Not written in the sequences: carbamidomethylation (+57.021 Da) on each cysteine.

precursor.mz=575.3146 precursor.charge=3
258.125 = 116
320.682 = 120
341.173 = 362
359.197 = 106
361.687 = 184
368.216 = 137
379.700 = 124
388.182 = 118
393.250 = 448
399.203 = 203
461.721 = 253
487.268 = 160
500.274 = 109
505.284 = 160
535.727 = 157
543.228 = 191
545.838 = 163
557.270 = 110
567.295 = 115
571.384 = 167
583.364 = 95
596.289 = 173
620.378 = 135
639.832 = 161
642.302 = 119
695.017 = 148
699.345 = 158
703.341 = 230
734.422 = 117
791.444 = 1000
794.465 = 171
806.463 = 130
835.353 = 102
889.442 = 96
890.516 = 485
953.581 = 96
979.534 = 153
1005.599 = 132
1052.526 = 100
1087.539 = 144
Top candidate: TASVQFSIVGNNIFVK
Confidence in the match: 90%
Molecular formula: C79H126N20O23
Calculated monoisotopic mass: 1722.9305 Da
Mass error: -4.9 ppm
Explained intensity: 39%
From protein: Outer membrane receptor proteins, mostly Fe transport (SAMN05444388_103133, A0A1M5KNR4)
Residues: 80-95
Organism: Flavobacterium johnsoniae
Stretches of unproven order: T1-V4, Q5-I8, N12-I13, F14-K16
Annotation:
mz,ion
393.25,y3
620.38,y5
734.42,y6
791.44,y7
890.52,y8
359.20,b4
703.34,b7-H2O
1087.54,b11-NH3
399.20,int GNNI

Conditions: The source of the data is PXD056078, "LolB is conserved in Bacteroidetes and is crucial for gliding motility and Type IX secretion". The sample originates from Flavobacterium johnsoniae. Digested with trypsin. Instrument | timsTOF Pro.